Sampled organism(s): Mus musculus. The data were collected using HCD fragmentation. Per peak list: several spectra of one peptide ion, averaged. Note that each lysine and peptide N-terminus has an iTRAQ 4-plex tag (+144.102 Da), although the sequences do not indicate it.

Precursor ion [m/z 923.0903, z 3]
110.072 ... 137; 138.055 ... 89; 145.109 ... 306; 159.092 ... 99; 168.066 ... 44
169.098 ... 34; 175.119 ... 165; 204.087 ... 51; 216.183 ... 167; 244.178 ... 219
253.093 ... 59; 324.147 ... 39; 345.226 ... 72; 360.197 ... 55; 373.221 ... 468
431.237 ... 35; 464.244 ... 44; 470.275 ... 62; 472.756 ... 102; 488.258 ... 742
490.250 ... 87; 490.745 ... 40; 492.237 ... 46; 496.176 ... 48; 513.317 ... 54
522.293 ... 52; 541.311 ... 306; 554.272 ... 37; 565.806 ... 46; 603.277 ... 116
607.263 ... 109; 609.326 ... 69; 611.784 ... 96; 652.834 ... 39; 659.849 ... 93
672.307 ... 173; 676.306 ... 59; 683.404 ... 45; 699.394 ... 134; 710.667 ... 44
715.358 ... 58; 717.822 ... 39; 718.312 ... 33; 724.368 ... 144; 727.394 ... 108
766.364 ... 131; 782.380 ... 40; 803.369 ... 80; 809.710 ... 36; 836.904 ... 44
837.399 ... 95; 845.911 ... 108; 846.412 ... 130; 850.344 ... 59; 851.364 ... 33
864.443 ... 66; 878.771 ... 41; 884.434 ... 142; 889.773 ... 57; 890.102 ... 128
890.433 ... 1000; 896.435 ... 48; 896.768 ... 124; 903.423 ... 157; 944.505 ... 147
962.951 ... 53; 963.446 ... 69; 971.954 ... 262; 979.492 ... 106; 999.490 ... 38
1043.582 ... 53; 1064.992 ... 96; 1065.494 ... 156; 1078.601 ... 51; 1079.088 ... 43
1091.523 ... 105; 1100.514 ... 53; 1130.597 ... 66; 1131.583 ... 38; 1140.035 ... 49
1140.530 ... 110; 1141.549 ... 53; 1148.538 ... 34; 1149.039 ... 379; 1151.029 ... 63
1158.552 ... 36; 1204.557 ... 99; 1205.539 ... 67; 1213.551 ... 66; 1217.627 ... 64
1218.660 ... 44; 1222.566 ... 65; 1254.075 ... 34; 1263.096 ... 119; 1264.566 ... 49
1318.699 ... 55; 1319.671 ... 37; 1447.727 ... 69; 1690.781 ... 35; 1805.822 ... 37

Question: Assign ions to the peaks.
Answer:
175.12 y1 +R
360.20 y4 +GGA
431.24 y5 +A
488.26 y6 +G
603.28 y7 +D
1141.55 y10 +VKS[Phospho]
244.18 b1 +V
373.22 b2 +E
470.28 b3 +P
541.31 b4 +A
727.39 b5 +W
864.44 b6 +H
490.25 b7^2 +D
554.27 b8^2 +Q
1222.57 b9 +D
611.78 b9^2
676.31 b10^2 +E
999.49 b15^2
672.31 y8-H3PO4
944.51 y9-H3PO4
472.76 y9-H3PO4^2
1043.58 y10-H3PO4
522.29 y10-H3PO4^2
1130.60 y11-H3PO4
565.81 y11-H3PO4^2
1217.63 y12-H3PO4
609.33 y12-H3PO4^2
1318.70 y13-H3PO4
659.85 y13-H3PO4^2
1447.73 y14-H3PO4
724.37 y14-H3PO4^2
845.91 y16-H3PO4^2
1805.82 y17-H3PO4
903.42 y17-H3PO4^2
971.95 y18-H3PO4^2
1064.99 y19-H3PO4^2
1100.51 y20-H3PO4^2
1149.04 y21-H3PO4^2
1213.55 y22-H3PO4^2
1205.54 b9-NH3
717.82 b11-H2O^2
718.31 b11-NH3^2
1091.52 b17-H3PO4^2
216.18 a1
345.23 a2
513.32 a4
699.39 a5
890.43 prec-H3PO4^3
169.10 internal PA
253.09 internal HD
324.15 internal WH
492.24 internal PAWH
496.18 internal HDQD
607.26 internal PAWHD
110.07 imm. H
159.09 imm. W
145.11 cleaved tag
490.75 b7^2+i
846.41 y16-H3PO4^2+i
1065.49 y19-H3PO4^2+i
1131.58 y11-H3PO4+i

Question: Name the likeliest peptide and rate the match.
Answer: VEPAWHDQDETSSVKS[Phospho]DGAGGAR (0.99)

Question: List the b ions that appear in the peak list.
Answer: b1, b2, b3, b4, b5, b6, b7, b8, b9, b10 and b15.

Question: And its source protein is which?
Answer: La-related protein 1 (Larp1, Q6ZQ58), residues 287 to 309.

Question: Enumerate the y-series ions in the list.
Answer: y1, y4, y5, y6, y7 and y10.